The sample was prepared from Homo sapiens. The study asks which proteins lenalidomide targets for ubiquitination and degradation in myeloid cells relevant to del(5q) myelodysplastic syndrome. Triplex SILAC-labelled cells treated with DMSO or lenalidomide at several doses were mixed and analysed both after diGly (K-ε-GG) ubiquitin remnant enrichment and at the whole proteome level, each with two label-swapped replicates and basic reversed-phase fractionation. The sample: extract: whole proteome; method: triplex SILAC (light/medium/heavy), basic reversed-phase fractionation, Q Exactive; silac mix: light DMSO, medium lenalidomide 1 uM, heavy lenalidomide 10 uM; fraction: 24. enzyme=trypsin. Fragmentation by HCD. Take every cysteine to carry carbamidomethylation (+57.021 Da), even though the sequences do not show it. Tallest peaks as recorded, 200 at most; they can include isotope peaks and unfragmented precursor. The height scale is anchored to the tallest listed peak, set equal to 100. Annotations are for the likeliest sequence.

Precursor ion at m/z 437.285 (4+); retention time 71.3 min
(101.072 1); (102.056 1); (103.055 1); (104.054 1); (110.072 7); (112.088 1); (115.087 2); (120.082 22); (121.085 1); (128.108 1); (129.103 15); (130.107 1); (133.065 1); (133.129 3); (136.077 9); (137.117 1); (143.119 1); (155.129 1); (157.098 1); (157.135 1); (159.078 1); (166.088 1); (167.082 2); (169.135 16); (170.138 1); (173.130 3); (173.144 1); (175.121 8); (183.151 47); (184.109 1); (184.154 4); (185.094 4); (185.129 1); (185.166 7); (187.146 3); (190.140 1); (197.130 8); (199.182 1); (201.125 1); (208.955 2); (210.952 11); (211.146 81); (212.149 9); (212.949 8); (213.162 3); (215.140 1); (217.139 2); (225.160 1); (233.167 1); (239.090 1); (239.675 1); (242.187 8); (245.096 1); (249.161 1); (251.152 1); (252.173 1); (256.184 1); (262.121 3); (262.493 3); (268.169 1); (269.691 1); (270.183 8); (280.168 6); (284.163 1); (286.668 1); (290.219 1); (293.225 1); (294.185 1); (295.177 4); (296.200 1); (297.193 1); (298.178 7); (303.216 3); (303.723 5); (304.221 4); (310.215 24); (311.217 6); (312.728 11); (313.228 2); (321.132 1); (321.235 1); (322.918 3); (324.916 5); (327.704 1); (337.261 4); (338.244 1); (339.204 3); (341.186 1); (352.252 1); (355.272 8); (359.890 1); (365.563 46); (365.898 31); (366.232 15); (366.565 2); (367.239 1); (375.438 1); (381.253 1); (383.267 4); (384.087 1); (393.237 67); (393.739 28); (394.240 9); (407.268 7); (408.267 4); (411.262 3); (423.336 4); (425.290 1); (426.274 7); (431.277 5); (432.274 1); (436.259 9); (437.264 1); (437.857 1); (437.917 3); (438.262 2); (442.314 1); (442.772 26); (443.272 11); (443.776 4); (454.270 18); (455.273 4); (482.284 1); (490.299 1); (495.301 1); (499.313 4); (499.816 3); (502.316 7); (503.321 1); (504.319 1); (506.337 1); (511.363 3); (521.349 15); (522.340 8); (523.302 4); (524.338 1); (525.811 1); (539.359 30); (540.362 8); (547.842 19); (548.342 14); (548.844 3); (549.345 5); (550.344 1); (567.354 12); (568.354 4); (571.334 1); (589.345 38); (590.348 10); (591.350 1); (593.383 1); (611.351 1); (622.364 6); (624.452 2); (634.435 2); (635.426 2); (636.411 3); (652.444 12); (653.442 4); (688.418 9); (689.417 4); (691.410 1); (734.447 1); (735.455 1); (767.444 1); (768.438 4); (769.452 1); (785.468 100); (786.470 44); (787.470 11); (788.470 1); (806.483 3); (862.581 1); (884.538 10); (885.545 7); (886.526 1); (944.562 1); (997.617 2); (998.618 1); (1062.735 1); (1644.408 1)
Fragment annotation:
ion	m/z
y7	785.47
internal LP	211.15
y7 2+	393.24
internal LP-CO	183.15
y10 3+	365.56
y7 isotope	786.47
y5	589.35
y10 3+ isotope	365.90
b5	539.36
y7 2+ isotope	393.74
y8 2+	442.77
internal PLV	310.22
y10 2+	547.84
b3-H2O 2+	169.14
y10 3+ 2nd isotope	366.23
b5-H2O	521.35
y10 2+ isotope	548.34
b6	652.44
y8 2+ isotope	443.27
y7 2nd isotope	787.47
y8	884.54
y5 isotope	590.35
y7 2+ 2nd isotope	394.24
y6	688.42
internal LP isotope	212.15
b5 isotope	540.36
b3	355.27
internal VP	197.13
b2	242.19
y1	175.12
b5 2+	270.18
internal LV-CO	185.17
internal LPS	298.18
internal KLPS	426.27
internal PLVP	407.27
y4	502.32
y8 isotope	885.55
internal LPS-H2O	280.17
internal PLV isotope	311.22
y3	431.28
y10 2+ 3rd isotope	549.35
y6 isotope	689.42
y7-NH3	768.44
b3-H2O	337.26
internal LP-CO isotope	184.15
y9 2+	499.31
b6 isotope	653.44
y8 2+ 2nd isotope	443.78
internal PS	185.09
y5 2+	295.18
y10 2+ 2nd isotope	548.84
y2	303.22
a5	511.36
internal LV	213.16
internal LPSI	411.26
internal SI-CO	173.13
y7 3+	262.49
y9 2+ isotope	499.82
b6-H2O	634.44
y10 3+ 3rd isotope	366.57
y9	997.62
internal PS-H2O	167.08
a6	624.45
Imm-Q	101.07
b3-NH3	338.24
internal PLVPV	506.34
y4 isotope	503.32
y5-H2O	571.33
b8	862.58
y9 isotope	998.62
y7 3rd isotope	788.47
y5 2nd isotope	591.35
internal PS-CO	157.10
internal PVSAQK	611.35
internal PVS	284.16
Imm-R-NH3	112.09
internal SA	159.08
internal VPV	296.20
internal SI	201.13
b2-NH3	225.16
Proposed peptide: LKLPSIPLVPVSAQKR (99%)
PTMs: none; Calculated monoisotopic mass: 1745.0927 Da; Bond coverage: 13 of 15; Organism: Homo sapiens; Order not fixed by the main ion series: L1-K2, P4-S5